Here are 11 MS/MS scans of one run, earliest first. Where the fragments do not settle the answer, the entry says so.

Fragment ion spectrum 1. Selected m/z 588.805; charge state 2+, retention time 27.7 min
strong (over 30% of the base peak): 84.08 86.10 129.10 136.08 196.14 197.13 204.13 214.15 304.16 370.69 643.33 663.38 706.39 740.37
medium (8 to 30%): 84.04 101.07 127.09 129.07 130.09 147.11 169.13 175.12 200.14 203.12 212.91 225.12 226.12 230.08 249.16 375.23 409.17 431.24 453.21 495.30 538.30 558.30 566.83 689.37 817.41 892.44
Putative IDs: {"QIDNPAYK[+43.0058]GK": "90%"}
Mods: carbamylation on K8; Order not shown by the fragments: Q1-N4, P5-A6
Peaks accounted for:
y1-H2O	129.10
a2	214.15
imm(L/I)	86.10
imm(K-NH3)	84.08
y6	706.39
y2	204.13
imm(Y)	136.08
y1	147.11
b2-NH3	225.12
imm(Q-NH3)	84.04
a1	101.07
y3	375.23
y1-NH3	130.09
y4	538.30
b4-H2O	453.21

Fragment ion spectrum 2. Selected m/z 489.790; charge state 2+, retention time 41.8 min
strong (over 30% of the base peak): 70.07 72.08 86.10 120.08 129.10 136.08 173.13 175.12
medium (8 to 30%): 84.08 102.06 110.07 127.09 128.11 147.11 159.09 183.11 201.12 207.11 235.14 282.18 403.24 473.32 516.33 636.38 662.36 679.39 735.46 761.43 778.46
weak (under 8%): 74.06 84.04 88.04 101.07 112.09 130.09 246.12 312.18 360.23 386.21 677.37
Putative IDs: {"VTVYLGK[+43.0058]R": "90%"}
Mods: carbamylation on K7; Order not shown by the fragments: V1-T2, G6-K7
Peaks accounted for:
imm(V)	72.08
imm(L/I)	86.10
y1	175.12
a2	173.13
imm(Y)	136.08
y5	679.39
b2	201.12
b2-H2O	183.11
y3	403.24
y4	516.33
y6	778.46
b3-H2O	282.18
y6-NH3	761.43
y5-NH3	662.36
imm(T)	74.06
y3-NH3	386.21
imm(R-NH3)	112.09

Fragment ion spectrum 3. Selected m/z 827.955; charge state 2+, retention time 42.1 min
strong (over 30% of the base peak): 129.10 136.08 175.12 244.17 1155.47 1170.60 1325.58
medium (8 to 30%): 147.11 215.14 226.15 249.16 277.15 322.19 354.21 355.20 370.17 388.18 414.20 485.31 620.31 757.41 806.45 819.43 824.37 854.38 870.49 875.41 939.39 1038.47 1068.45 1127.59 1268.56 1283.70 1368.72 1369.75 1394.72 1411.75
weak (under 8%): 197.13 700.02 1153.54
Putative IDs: {"RPK[+43.0058]NFAIGQDIQPK": "40%", "anything else": "60%"}
Peaks accounted for:
y2	244.17
y1-H2O	129.10
b10	1170.60
b12	1411.75
y3-NH3	355.20
y2-H2O	226.15
b7	870.49
b6	757.41
y4	485.31
y1	147.11
b12-NH3	1394.72
y3-H2O	354.21
int. IGQD	414.20

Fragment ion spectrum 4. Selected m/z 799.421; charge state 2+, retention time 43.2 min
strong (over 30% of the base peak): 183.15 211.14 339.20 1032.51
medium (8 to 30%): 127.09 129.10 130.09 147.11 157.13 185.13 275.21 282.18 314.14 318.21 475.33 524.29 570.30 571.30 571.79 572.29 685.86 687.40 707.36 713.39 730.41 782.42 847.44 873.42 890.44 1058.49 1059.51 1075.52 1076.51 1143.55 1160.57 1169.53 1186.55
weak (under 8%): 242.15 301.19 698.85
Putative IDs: none found

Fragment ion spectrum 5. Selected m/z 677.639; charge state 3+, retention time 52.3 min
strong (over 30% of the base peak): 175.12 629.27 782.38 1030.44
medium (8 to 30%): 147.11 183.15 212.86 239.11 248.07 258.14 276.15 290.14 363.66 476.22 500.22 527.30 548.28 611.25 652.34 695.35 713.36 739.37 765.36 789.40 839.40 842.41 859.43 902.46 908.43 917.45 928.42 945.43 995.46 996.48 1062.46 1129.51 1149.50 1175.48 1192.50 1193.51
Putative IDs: {"HTFGGEPISC[+57.0215]YSFSK[+43.0058]DR": "90%"}
Mods: carbamidomethylation on C10 and carbamylation on K15; Order not shown by the fragments: H1-T2, F3-G5, S9-C10, S14-K15
Peaks accounted for:
b6	629.27
y1	175.12
y6	782.38
y7	945.43
y6-NH3	765.36
b6-H2O	611.25
y4	548.28
b2	239.11
y5	695.35
y9-NH3	1175.48
b8	839.40
int. SC[+57.0215]	248.07
b7^2	363.66
b9-H2O	908.43
y7-NH3	928.42
y9 13C	1193.51
y9	1192.50
b5	500.22
y2	290.14

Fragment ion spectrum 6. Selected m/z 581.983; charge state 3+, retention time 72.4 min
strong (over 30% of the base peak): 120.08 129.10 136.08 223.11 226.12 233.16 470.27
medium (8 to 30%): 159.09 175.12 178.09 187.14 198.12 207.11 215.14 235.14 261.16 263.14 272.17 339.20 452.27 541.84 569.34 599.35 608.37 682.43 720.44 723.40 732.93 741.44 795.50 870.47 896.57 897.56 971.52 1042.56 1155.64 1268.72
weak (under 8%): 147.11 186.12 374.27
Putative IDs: {"SYPQLLATFN[+0.9840]AYKVK": "99%"}
Mods: deamidation on N10; Order not shown by the fragments: S1-Q4, A11-Y12, K13-V14
Peaks accounted for:
a2	223.11
imm(F)	120.08
imm(Y)	136.08
int. PQ	226.12
y1-H2O	129.10
int. PQL	339.20
y6	723.40
y5	608.37
y9	1042.56
y8	971.52
y10	1155.64
int. PQ-CO	198.12
y11	1268.72
y7	870.47
y1	147.11
y3	374.27

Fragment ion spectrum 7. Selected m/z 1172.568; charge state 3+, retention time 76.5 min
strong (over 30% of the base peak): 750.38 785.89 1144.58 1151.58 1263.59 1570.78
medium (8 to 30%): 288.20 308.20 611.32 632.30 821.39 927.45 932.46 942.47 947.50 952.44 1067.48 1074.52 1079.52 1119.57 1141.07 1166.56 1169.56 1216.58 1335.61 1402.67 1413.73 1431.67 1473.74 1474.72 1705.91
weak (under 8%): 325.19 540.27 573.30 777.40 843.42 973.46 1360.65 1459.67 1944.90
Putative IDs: {"EMPNLKSEEEFPTLGGNAPPIPVDSDPTTFER via the M+1 peak": "55%", "anything else": "45%"}
Peaks accounted for:
y11	1263.59
y6	750.38
y14^2	785.89
y14	1570.78
y13	1473.74
int. PPI	308.20
y8	952.44
y11^2	632.30
b12	1431.67
precursor-NH3^3	1166.56
y9	1067.48
int. PNL	325.19
b18	1944.90

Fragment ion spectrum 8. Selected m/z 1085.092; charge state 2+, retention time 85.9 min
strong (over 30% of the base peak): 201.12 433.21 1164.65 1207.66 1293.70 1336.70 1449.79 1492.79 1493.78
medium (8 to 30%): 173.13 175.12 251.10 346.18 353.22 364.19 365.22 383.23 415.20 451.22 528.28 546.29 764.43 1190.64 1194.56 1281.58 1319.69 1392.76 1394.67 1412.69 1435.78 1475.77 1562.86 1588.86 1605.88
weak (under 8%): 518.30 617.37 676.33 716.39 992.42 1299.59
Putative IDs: {"SLYSILGVEPAFQFGTK[+43.0058]LR": "90%"}
Mods: carbamylation on K17; Order not shown by the fragments: S1-L2, G7-V8, P10-F14, G15-L18
Peaks accounted for:
y10	1207.66
y13	1492.79
y11	1336.70
b4-H2O	433.21
b2	201.12
y14	1605.88
b5-H2O	546.29
a2	173.13
b3	364.19
y13-NH3	1475.77
b3-H2O	346.18
y10-NH3	1190.64
b4	451.22
y11-NH3	1319.69
y1	175.12
y14-NH3	1588.86
int. YS	251.10
y5	617.37
b7-H2O	716.39

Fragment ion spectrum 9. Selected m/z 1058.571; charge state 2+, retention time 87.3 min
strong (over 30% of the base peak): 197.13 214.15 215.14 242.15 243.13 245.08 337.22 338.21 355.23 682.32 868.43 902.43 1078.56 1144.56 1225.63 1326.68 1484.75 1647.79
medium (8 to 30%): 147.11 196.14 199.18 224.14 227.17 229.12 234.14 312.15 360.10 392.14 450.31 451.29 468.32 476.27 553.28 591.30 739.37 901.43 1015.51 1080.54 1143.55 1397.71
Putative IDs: {"QILLYSATFPLSVEQFMK via the M+1 peak": "99%"}
Mods: none; Order not shown by the fragments: Q1-I2, P10-L11, S12-V13, Q15-M17
Peaks accounted for:
y9	1078.56
b3	355.23
b2	242.15
a2	214.15
y13	1484.75
y11	1326.68
b3-H2O	337.22
b3-NH3	338.21
y10	1225.63
y7	868.43
y5	682.32
y14	1647.79
int. IL	227.17
y12	1397.71
y4	553.28
int. VE	229.12
y1	147.11
b2-H2O	224.14
int. IL-CO	199.18
b4-NH3	451.29
b4-H2O	450.31
b4	468.32

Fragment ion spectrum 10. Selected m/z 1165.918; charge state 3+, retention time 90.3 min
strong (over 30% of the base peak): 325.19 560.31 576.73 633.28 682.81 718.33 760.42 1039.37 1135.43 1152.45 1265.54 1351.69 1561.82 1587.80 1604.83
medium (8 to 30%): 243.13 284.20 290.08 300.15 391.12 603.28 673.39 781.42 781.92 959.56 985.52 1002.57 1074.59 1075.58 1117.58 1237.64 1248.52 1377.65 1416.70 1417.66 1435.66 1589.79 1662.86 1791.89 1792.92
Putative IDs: not identified

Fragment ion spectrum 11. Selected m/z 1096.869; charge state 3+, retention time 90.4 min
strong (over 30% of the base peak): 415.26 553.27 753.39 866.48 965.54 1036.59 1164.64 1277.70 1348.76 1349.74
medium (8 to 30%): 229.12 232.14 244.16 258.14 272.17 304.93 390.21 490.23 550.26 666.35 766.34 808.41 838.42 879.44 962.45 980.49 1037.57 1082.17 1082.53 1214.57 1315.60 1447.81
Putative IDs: {"SMEIMFETFRTPASYISMTPVLSLYASGR via the M+3 peak": "90%"}
Mods: none; Order not shown by the fragments: S1-P20, A26-S27, G28-R29
Peaks accounted for:
y7	753.39
y8	866.48
y9	965.54
y5	553.27
y6	666.35
y2	232.14
y4	390.21

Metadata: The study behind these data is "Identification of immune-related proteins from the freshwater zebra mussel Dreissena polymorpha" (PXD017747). The sample originates from Dreissena polymorpha. Digested with trypsin. The instrument used was Q Exactive HF.